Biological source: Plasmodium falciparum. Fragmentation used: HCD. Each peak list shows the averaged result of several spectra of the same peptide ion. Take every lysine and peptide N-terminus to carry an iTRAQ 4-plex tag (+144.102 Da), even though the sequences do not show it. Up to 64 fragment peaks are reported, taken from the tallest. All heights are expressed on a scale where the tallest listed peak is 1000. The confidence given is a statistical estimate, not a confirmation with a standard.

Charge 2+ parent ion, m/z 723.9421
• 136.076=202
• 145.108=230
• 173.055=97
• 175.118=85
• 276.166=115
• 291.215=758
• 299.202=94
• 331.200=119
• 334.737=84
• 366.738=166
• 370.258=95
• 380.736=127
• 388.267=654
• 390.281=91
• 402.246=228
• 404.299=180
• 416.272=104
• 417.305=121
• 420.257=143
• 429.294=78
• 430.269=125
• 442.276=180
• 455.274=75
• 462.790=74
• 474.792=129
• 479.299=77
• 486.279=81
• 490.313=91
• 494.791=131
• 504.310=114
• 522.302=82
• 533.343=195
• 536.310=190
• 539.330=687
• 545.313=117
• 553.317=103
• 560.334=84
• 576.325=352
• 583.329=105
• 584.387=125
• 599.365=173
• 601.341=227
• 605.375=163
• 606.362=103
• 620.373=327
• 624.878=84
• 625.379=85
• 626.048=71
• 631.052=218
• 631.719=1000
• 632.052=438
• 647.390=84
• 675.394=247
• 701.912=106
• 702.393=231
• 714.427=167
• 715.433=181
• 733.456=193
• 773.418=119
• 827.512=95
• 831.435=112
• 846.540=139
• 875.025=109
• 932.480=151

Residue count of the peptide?
Its length is 10 residues.

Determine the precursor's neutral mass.
With 1.00728 as the proton mass, (m/z − 1.00728) × 2 = 1445.870 Da.

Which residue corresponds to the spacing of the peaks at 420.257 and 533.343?
The gap is 113.086, which matches leucine or isoleucine (L/I), residue mass 113.084.

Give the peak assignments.
291.215 y1, 620.373 y4, 145.108 whole tag, 402.246 y2-H2O, 601.341 b4, 533.343 y3, 733.456 y5, 715.433 parent-NH3++, 714.427 b5, 420.257 y2, 846.540 y6, 583.329 b4-H2O, 827.512 b6, 455.274 b3-H2O

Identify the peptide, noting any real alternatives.
LQSQLLSLEK 0.99

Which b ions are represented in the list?
b4, b5 and b6.

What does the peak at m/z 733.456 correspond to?
The ion at m/z 733.456 is y5, corresponding to the last 5 residues (LSLEK), charge 1+.